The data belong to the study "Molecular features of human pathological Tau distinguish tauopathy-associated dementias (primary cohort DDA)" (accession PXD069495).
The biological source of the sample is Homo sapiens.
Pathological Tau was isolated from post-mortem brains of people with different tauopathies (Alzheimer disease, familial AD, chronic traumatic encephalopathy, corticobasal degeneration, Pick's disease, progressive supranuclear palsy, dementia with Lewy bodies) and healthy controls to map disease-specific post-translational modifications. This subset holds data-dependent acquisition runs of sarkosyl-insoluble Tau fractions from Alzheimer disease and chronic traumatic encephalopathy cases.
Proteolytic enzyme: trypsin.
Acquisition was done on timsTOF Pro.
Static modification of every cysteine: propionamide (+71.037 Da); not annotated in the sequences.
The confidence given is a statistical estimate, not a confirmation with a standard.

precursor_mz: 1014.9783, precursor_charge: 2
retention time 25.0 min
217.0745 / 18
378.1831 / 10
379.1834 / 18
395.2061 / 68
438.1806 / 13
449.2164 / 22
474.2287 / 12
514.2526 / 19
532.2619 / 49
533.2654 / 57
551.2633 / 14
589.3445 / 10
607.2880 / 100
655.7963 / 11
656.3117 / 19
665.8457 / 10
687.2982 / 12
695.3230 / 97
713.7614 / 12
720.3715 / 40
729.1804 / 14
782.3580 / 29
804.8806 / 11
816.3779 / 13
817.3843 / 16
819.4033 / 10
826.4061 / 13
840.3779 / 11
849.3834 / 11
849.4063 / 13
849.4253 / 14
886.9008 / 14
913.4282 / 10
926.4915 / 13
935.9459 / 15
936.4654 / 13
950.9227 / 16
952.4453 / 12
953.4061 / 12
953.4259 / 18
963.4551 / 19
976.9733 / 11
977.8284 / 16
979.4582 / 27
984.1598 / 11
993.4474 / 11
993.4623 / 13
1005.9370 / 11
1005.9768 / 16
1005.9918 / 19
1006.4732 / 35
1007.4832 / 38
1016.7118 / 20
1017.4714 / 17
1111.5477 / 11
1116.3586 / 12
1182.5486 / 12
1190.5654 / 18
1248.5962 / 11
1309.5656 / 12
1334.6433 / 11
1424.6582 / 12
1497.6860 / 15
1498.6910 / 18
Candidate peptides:
1. TGVHHYSGNNIELGTACGK (confidence 99%)
PTMs: only the fixed ones
Chemical formula: C85H133N27O29S
Calculated monoisotopic mass: 2027.9483 Da
Precursor error: -3.1 ppm
Protein: Large ribosomal subunit protein eL30 (RPL30, P62888)
Residues: 69-87
Precursor neutral mass: 2027.942 Da
Order taken from the database: T1-G2, V3-H4, N10-I11, G14-T15, G18-K19
Labelled peaks:
378.1831  y3
395.2061  b4
449.2164  y4
514.2526  b5-H2O
532.2619  b5
607.2880  y6
695.3230  b6
720.3715  y7
782.3580  b7
817.3843  b16-H2O++
826.4061  b16++
849.4063  y8
913.4282  b17++
935.9459  y17++
953.4259  b9
1005.9768  p-H2O++
1006.4732  p-NH3++
1190.5654  y11
1334.6433  y13
1497.6860  y14
1498.6910  y14 isotope